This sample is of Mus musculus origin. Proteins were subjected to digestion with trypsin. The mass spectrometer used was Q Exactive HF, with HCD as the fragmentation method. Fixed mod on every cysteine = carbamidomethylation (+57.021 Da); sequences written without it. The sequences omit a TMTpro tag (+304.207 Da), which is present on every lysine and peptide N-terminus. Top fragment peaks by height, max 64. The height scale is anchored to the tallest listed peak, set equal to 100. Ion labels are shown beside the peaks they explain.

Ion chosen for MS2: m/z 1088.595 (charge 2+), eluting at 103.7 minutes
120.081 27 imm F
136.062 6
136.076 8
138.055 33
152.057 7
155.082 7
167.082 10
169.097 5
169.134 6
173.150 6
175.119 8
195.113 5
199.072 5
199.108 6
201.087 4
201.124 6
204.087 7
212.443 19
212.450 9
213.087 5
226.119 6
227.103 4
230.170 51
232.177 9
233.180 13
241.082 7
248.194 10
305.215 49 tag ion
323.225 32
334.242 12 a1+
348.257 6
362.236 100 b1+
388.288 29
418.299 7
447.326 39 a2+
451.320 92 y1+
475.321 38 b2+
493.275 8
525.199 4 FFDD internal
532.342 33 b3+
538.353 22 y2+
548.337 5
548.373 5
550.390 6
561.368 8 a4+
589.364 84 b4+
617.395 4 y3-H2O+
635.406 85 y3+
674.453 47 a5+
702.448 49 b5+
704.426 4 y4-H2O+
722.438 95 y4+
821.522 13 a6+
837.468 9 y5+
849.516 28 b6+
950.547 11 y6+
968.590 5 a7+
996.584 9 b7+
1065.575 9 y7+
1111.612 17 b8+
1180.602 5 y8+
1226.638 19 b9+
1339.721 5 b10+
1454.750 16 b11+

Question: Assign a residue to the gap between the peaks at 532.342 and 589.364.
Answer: The gap comes to 57.022. The residue that fits is glycine (G), residue mass 57.021.

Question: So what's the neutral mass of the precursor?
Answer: In daltons, 2175.175, from (m/z − 1.00728) × 2.

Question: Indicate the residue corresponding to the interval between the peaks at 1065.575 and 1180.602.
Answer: The gap amounts to 115.027; the matching residue is aspartate (D) at residue mass 115.027.

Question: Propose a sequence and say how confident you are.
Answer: GIGGIFFDDLDSPSK
Confidence: very high, 99%
Other contenders: -

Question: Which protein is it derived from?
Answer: Oxygen-dependent coproporphyrinogen-III oxidase, mitochondrial (Cpox, P36552), residues 322 to 336.